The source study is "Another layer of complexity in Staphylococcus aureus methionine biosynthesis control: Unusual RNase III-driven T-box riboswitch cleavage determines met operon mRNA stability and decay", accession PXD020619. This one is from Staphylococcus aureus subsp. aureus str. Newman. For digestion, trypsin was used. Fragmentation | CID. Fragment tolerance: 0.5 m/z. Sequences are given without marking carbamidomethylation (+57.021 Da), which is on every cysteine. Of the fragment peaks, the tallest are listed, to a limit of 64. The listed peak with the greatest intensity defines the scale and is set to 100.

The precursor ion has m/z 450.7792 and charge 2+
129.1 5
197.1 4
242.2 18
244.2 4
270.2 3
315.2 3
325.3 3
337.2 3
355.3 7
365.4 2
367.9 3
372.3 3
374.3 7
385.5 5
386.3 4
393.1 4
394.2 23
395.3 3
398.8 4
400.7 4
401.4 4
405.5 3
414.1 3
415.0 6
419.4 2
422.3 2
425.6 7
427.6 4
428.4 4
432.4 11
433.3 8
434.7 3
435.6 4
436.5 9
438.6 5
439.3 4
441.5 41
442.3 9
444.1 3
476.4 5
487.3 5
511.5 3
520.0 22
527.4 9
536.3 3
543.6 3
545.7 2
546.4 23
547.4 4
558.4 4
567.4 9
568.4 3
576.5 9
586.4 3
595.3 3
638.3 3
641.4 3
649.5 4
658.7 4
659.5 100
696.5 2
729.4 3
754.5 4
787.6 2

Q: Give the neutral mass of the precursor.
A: It comes to 899.544 Da, via (m/z − 1.00728) × 2.

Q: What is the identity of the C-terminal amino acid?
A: K (lysine).

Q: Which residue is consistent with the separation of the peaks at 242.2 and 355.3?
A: The interval measures 113.1 and matches leucine or isoleucine (L/I), residue mass 113.1.

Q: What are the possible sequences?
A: LKLGDNIK
P(correct): 98%

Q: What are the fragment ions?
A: b_2 = 242.2, b_3 = 355.3, y_3 = 374.3, y_7++ or b_4-H2O = 394.2, prec-H2O++ = 441.5, b_5 = 527.4, y_5 = 546.4, y_5 13C = 547.4, y_6 = 659.5, b_7 = 754.5, y_7 = 787.6

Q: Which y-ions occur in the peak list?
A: y3, y5, y6 and y7.

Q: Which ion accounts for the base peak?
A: The signal at m/z 659.5 corresponds to y_6, namely the last 6 residues (LGDNIK), charge 1+.